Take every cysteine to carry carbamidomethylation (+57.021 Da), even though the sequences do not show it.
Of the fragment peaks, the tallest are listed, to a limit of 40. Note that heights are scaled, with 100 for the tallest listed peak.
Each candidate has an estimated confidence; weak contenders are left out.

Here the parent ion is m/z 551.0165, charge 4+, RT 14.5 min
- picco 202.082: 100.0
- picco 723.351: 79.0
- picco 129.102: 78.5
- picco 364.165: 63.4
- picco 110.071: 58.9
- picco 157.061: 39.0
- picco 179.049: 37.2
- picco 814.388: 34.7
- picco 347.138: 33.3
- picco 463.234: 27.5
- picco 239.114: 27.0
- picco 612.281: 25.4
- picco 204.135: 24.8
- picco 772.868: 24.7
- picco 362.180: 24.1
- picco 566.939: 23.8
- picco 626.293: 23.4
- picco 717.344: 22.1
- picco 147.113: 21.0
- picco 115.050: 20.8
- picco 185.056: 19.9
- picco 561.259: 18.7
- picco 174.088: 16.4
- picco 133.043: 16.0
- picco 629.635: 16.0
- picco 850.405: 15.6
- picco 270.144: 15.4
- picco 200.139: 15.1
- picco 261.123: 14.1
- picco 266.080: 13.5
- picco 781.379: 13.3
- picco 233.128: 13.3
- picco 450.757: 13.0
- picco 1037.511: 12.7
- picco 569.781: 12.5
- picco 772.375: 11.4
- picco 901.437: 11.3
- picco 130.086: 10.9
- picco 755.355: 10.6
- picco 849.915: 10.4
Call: SNLSTHQGTHTGEKPYVCGK
Probability correct: 0.99
Modified residues: only the fixed ones
Precursor error: +1.7 ppm
Matched intensity: 75%
Bond coverage: 13 of 19
Fragment assignments:
y1	147.11
y2	204.14
y3	364.17
y4	463.23
y5	626.29
y6	723.35
y6^2+	362.18
y9	1037.51
y10^2+	569.78
y13^2+	717.34
y14^2+	781.38
y15^2+	849.92
y15^3+	566.94
y17^3+	629.64
b2	202.08
y1-H2O	129.10
y1-NH3	130.09
y3-NH3	347.14
y14-H2O^2+	772.38
y14-NH3^2+	772.87
b2-NH3	185.06
a2	174.09
internal PY-CO	233.13
internal TH	239.11
internal PY	261.12
imm. H	110.07
imm. C(cam)	133.04

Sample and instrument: Conditions of this sample: run type: standard. Fragmentation | HCD. These are synthetic peptides, not a digest.